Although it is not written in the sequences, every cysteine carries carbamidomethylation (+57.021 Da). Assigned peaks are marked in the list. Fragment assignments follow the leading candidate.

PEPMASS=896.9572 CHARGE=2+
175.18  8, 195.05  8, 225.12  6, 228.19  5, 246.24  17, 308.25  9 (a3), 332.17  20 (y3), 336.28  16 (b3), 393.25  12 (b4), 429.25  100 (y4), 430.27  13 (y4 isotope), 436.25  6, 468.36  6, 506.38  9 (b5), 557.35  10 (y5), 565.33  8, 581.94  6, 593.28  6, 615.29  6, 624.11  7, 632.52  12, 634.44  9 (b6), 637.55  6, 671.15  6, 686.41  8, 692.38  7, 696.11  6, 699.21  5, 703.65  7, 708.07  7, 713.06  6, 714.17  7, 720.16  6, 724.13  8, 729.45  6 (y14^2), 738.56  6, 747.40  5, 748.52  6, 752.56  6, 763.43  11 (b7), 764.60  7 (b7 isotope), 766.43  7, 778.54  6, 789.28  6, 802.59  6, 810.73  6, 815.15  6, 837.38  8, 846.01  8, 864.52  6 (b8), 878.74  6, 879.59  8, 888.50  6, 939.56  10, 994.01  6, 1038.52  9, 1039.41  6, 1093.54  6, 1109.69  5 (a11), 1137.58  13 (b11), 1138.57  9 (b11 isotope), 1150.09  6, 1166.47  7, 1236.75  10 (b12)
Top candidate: VVHGLQETSGEVKPPSE (99%)
Modified residues: none
Chemical formula: C77H125N21O28
Calculated monoisotopic mass: 1791.9003 Da
Share of listed intensity explained: 45%
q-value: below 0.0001
Protein's organism: Mus musculus
Stretches of unproven order: V1-H3, S9-E11, P15-E17

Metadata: The sample derives from Mus musculus. The study asks how the C-terminal domain of the transcriptional coactivator PGC-1α binds RNA and assembles protein complexes in muscle cells. Recombinant His-tagged PGC-1α CTD was used to pull down interacting proteins from C2C12 myotube nuclear extracts, with or without RNase treatment, against no-bait controls; TMT proteomics was also performed. Digestion: trypsin. Fragments were measured at unit resolution, so match them within 0.5 m/z.